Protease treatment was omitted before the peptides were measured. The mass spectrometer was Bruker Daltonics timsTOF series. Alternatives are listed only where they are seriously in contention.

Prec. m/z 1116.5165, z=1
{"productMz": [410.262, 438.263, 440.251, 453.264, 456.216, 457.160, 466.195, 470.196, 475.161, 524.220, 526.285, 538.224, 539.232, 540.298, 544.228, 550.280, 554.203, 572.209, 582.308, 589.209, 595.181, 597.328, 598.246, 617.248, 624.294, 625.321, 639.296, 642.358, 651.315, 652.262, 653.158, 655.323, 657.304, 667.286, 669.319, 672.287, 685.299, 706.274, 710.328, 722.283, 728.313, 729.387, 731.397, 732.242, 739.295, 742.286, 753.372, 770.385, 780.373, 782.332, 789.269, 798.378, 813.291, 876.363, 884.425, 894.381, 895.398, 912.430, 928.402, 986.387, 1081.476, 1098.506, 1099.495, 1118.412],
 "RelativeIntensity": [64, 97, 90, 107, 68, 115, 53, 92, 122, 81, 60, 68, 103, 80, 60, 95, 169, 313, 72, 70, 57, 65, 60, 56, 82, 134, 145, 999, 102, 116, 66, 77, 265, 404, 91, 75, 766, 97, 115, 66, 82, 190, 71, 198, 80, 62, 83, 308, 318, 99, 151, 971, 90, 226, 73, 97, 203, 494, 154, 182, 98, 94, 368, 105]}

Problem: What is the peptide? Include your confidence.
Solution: EEESPIINW [0.99]

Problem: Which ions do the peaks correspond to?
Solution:
y5	642.358
y6 +S	729.387
b4	475.161
b5 +P	572.209
b6 +I	685.299
b7 +I	798.378
b8 +N	912.430
y5-NH3	625.321
b4-H2O	457.160
b5-H2O	554.203
b6-H2O	667.286
b7-H2O	780.373
b8-NH3	895.398
a5	544.228
a6	657.304
a7	770.385
a8	884.425
precursor-H2O	1098.506
precursor-NH3	1099.495
PIIN internal	438.263

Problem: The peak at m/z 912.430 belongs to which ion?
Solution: Assignment for m/z 912.430: b8, i.e. the first 8 residues (EEESPIIN), charge 1+.

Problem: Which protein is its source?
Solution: Ubiquitin thioesterase ZRANB1 (ZRANB1, Q9UGI0), residues 412 to 420.